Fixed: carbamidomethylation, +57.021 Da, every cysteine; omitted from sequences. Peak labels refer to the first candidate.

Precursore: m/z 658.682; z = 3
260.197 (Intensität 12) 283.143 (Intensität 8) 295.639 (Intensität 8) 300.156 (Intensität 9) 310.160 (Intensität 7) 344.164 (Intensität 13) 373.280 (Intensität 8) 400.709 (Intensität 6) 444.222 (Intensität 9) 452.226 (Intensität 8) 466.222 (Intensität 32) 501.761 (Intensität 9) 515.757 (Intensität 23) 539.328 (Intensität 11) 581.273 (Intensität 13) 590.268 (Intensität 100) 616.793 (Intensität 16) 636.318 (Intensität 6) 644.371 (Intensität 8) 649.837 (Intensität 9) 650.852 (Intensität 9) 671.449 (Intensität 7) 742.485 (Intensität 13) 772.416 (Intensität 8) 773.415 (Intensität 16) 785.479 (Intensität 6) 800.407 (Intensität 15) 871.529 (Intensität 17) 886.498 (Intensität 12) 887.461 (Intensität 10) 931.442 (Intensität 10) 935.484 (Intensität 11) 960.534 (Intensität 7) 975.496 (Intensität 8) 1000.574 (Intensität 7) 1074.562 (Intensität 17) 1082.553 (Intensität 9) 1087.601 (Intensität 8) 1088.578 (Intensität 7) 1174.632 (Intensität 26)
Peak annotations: 260.20 y2, 373.28 y3, 671.45 y6, 742.49 y7, 871.53 y8, 1000.57 y9, 1087.60 y10, 1174.63 y11, 644.37 y12^2, 590.27 b5, 295.64 b5^2, 344.16 b6^2, 800.41 b7, 400.71 b7^2, 444.22 b8^2, 616.79 b11^2, 772.42 a7
Top hit: RN[+0.9840]GFNPLSSEEAANILIK
Est. probability: 80%
Lower-ranked matches: RNGFN[+0.9840]PLSSEEAANILIK - 15%
These differ only in where the modification sits.

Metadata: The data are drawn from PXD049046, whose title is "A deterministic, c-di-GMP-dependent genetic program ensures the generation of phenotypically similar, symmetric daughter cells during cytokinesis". In terms of species, the sample is from Myxococcus xanthus. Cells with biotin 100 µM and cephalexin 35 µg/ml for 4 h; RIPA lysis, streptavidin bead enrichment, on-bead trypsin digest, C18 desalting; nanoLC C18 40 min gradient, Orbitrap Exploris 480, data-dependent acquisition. The sample: material: cells; treatment: biotin 100 µM and cephalexin 35 µg/ml; time: 4 h; medium: 1% CTT liquid medium; extract: streptavidin enrichment of biotinylated proteins, on-bead tryptic digest. Digestion protease: trypsin. These are HCD spectra acquired on Orbitrap Exploris 480.